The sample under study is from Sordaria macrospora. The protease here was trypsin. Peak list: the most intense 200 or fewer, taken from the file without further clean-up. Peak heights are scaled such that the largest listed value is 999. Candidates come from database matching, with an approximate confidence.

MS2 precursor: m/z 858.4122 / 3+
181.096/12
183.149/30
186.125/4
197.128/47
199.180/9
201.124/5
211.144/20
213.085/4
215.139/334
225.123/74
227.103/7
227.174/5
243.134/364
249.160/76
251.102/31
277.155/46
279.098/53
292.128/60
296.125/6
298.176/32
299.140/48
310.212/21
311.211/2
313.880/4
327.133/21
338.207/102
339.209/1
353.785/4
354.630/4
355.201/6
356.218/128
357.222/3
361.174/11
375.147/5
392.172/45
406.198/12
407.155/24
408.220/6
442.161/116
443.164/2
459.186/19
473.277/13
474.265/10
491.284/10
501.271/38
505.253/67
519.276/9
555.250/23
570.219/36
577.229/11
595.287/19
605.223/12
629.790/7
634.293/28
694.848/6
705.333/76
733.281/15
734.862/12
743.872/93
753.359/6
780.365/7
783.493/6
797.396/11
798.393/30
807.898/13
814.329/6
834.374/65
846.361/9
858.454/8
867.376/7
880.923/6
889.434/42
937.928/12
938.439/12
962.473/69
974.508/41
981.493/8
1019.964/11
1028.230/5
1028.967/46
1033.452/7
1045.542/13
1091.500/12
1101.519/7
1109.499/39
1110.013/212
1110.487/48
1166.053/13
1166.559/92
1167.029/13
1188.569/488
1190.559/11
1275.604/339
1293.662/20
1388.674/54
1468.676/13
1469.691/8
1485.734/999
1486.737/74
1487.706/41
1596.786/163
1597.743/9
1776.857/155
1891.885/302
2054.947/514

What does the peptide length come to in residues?
21 residues in total.

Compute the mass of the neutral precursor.
2572.215 Da = 3 × (m/z − 1.00728).

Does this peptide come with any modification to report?
Yes. To be listed: carbamidomethylation on C20.

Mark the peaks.
PL-CO internal	183.149
LL-CO internal	199.180
LS internal	201.124
PL internal	211.144
a2	215.139
b2-H2O	225.123
PE internal	227.103
LL internal	227.174
b2	243.134
LY-CO internal	249.160
YD-CO internal	251.102
LY internal	277.155
YD internal	279.098
YQ internal	292.128
PLS internal	298.176
YY-CO internal	299.140
YY internal	327.133
b3-H2O	338.207
b3-H2O isotope	339.209
b3	356.218
b3 isotope	357.222
y3-NH3	375.147
y3	392.172
DYQ internal	407.155
YYD internal	442.161
YYD internal isotope	443.164
a4	491.284
b4-H2O	501.271
y4	505.253
b4	519.276
YDYQ internal	570.219
YYDY internal	605.223
y11-NH3 2+	629.790
y5	634.293
y12 2+	694.848
y6	705.333
y13-NH3 2+	734.862
y14-H2O 2+	798.393
y7	834.374
y16-NH3 2+	937.928
y8	962.473
y9	1091.500
y18 2+	1109.499
y19 2+	1166.053
y10	1188.569
y11	1275.604
y12	1388.674
y13	1485.734
y13 isotope	1486.737
y14-NH3	1596.786
y15	1776.857
y16	1891.885
y17	2054.947

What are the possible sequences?
ELLYYDYQPLSPEKEAEIGC(+57.02)R
ID confidence: confident, 99%
Lower-ranked matches: none close